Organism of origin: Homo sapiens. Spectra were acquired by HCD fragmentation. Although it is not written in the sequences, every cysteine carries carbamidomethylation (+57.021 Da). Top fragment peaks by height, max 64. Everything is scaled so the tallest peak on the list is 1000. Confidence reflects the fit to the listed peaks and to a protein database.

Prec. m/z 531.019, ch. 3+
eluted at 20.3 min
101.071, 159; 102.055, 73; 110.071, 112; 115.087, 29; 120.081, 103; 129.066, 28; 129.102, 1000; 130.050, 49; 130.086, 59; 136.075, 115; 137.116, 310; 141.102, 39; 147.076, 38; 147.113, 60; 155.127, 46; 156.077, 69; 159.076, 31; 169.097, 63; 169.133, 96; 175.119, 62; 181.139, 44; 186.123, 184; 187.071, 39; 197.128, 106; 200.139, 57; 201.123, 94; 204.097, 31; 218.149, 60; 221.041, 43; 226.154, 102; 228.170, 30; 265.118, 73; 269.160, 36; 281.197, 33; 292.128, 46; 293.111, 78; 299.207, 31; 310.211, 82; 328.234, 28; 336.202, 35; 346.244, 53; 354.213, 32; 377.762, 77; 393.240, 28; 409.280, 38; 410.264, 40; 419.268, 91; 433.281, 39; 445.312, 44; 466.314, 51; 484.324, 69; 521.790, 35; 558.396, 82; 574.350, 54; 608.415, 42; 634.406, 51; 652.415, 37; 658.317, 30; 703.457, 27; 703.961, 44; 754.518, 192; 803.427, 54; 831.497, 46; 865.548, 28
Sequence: GKGKLPKQPVIVKAK (99%)
Chemical formula: C74H135N21O17
Calculated mass: 1590.0345 Da
Bonds covered: 8 of 14
Precursor neutral mass: 1590.035 Da
Order not fixed by the main ion series: G1-K2, G3-L5, P6-Q8, P9-V10
Fragment annotation:
101.071, 159 immonium Q; 102.055, 73 unknown; 110.071, 112 unknown; 115.087, 29 unknown; 120.081, 103 unknown; 129.066, 28 unknown; 129.102, 1000 y1-H2O; 130.050, 49 unknown; 130.086, 59 y1-NH3; 136.075, 115 unknown; 137.116, 310 unknown; 141.102, 39 unknown; 147.076, 38 unknown; 147.113, 60 y1; 155.127, 46 unknown; 156.077, 69 unknown; 159.076, 31 unknown; 169.097, 63 b2-NH3; 169.133, 96 unknown; 175.119, 62 unknown; 181.139, 44 unknown; 186.123, 184 b2; 187.071, 39 unknown; 197.128, 106 unknown; 200.139, 57 y2-H2O; 201.123, 94 y2-NH3; 204.097, 31 unknown; 218.149, 60 y2; 221.041, 43 unknown; 226.154, 102 unknown; 228.170, 30 unknown; 265.118, 73 unknown; 269.160, 36 unknown; 281.197, 33 unknown; 292.128, 46 unknown; 293.111, 78 unknown; 299.207, 31 internal GKL; 310.211, 82 internal PVI; 328.234, 28 y3-H2O; 336.202, 35 unknown; 346.244, 53 y3; 354.213, 32 b4-NH3; 377.762, 77 y7 2+; 393.240, 28 unknown; 409.280, 38 internal PVIV; 410.264, 40 b8-H2O 2+; 419.268, 91 b8 2+; 433.281, 39 y8-NH3 2+; 445.312, 44 y4; 466.314, 51 b5-H2O; 484.324, 69 b5; 521.790, 35 unknown; 558.396, 82 y5; 574.350, 54 unknown; 608.415, 42 internal PVIVKA; 634.406, 51 unknown; 652.415, 37 unknown; 658.317, 30 unknown; 703.457, 27 unknown; 703.961, 44 unknown; 754.518, 192 y7; 803.427, 54 unknown; 831.497, 46 unknown; 865.548, 28 y8-NH3